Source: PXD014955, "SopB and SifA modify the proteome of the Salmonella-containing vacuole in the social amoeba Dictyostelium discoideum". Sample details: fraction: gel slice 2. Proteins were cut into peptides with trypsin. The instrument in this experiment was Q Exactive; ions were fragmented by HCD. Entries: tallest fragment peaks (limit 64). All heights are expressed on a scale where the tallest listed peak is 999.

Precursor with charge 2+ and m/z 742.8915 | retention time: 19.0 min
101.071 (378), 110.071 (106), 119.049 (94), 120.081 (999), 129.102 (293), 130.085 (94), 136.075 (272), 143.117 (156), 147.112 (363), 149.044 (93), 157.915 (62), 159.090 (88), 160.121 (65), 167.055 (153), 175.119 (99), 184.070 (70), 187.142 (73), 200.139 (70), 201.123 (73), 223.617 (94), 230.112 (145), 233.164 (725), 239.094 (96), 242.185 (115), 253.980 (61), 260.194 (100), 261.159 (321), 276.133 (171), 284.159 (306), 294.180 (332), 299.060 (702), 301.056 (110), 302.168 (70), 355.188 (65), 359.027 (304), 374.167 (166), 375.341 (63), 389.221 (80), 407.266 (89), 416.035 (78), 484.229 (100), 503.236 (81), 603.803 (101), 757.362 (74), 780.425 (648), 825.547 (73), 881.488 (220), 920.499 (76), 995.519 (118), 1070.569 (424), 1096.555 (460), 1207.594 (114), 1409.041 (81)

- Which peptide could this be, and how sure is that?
  IFQTNTPFEIFK
Assignment confidence: confident

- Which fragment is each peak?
  y1 147.112, y2 294.180, y3 407.266, y6 780.425, y7 881.488, y8 995.519, y9 1096.555, b2 261.159, b3 389.221, y1-H2O 129.102, y1-NH3 130.085, y10-NH3 1207.594, y10-H2O(2+) 603.803, a2 233.164, int QT 230.112, int FQ 276.133, int PFE 374.167, Q immonium 101.071, F immonium 120.081

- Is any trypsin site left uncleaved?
  It has none.

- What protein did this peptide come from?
  Armadillo-like helical domain-containing protein (DDB_G0273101, Q556T7, Dictyostelium discoideum), residues 1592 to 1603.

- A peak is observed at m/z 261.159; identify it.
  For m/z 261.159, the assignment is b2: the first 2 residues (IF), charge 1+.

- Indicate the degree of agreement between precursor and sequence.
  Theoretical m/z 742.8928; mass error -1.8 ppm.